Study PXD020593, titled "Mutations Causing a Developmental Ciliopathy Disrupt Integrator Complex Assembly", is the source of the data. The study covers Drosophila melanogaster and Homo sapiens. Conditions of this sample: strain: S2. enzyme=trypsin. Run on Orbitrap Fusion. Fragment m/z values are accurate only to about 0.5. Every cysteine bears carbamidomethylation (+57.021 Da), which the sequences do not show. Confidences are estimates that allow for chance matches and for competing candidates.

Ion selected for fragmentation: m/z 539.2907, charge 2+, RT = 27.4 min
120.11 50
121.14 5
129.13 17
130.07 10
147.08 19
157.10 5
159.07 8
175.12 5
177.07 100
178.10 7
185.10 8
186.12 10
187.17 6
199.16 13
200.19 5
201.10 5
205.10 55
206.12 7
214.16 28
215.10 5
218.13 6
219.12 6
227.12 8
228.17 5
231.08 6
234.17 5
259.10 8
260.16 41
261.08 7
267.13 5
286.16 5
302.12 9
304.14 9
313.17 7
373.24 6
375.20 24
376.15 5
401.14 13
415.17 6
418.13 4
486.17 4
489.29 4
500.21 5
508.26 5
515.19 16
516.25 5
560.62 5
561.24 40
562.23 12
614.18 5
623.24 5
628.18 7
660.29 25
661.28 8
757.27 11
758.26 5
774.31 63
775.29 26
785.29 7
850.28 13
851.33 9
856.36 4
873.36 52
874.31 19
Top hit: GFVNVWDLK - 0.99
Mods: none | Chemical formula: C52H76N12O13 | Theoretical neutral mass: 1076.5655 Da | Mass error: +1.3 ppm | Backbone bonds with an ion: 7 of 8 | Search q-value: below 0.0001 | Species: Drosophila melanogaster | Residues the ladder does not order: G1-F2
Fragment matches:
120.11 50 F immonium
121.14 5 ?
129.13 17 y(1)-H2O
130.07 10 ?
147.08 19 y(1)
157.10 5 ?
159.07 8 W immonium
175.12 5 ?
177.07 100 a(2)
178.10 7 ?
185.10 8 ?
186.12 10 ?
187.17 6 ?
199.16 13 ?
200.19 5 ?
201.10 5 ?
205.10 55 b(2)
206.12 7 ?
214.16 28 ?
215.10 5 ?
218.13 6 ?
219.12 6 ?
227.12 8 ?
228.17 5 ?
231.08 6 ?
234.17 5 ?
259.10 8 ?
260.16 41 y(2)
261.08 7 ?
267.13 5 ?
286.16 5 b(3)-H2O
302.12 9 ?
304.14 9 b(3)
313.17 7 ?
373.24 6 ?
375.20 24 y(3)
376.15 5 y(3)+i
401.14 13 b(4)-NH3
415.17 6 ?
418.13 4 b(4)
486.17 4 ?
489.29 4 a(5)
500.21 5 b(5)-NH3
508.26 5 ?
515.19 16 ?
516.25 5 ?
560.62 5 ?
561.24 40 y(4)
562.23 12 y(4)+i
614.18 5 ?
623.24 5 ?
628.18 7 ?
660.29 25 y(5)
661.28 8 y(5)+i
757.27 11 y(6)-NH3
758.26 5 y(6)-NH3+i
774.31 63 y(6)
775.29 26 y(6)+i
785.29 7 ?
850.28 13 ?
851.33 9 ?
856.36 4 y(7)-NH3
873.36 52 y(7)
874.31 19 y(7)+i